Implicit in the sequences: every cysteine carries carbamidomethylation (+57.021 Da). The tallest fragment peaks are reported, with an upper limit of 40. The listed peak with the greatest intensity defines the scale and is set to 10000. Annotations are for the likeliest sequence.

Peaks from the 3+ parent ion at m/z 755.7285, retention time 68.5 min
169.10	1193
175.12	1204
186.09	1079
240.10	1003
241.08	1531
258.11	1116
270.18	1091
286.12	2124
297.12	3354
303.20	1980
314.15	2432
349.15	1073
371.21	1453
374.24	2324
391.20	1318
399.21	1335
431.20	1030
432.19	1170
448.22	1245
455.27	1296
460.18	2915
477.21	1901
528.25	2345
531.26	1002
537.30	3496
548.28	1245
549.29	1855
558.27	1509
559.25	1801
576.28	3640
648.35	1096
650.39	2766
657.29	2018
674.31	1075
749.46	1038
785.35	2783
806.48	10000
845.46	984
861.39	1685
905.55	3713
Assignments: 303.20 y3 +GVK, 374.24 y4 +A, 537.30 y5 +Y, 650.39 y6 +I, 749.46 y7 +V, 806.48 y8 +G, 905.55 y9 +V, 845.46 y16 2+, 186.09 b2 +QG, 314.15 b3 +Q, 477.21 b4 +Y, 576.28 b5 +V, 861.39 b8 +PMG, 297.12 b3-NH3, 460.18 b4-NH3, 558.27 b5-H2O, 559.25 b5-NH3, 548.28 a5, 240.10 int. EQ-H2O, 258.11 int. EQ, 270.18 int. GVI, 286.12 int. PMG, 391.20 int. QYV, 399.21 int. PMGI, 431.20 int. MGIE, 448.22 int. GQYV, 528.25 int. PMGIE, 657.29 int. PMGIEE
Interpretation: QGQYVPMGIEEQVGVIYAGVK
Estimated confidence: 99%
Modifications: none
Elemental formula: C102H161N25O31S

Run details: Digestion was done with trypsin. Tandem mass spectra were obtained by HCD.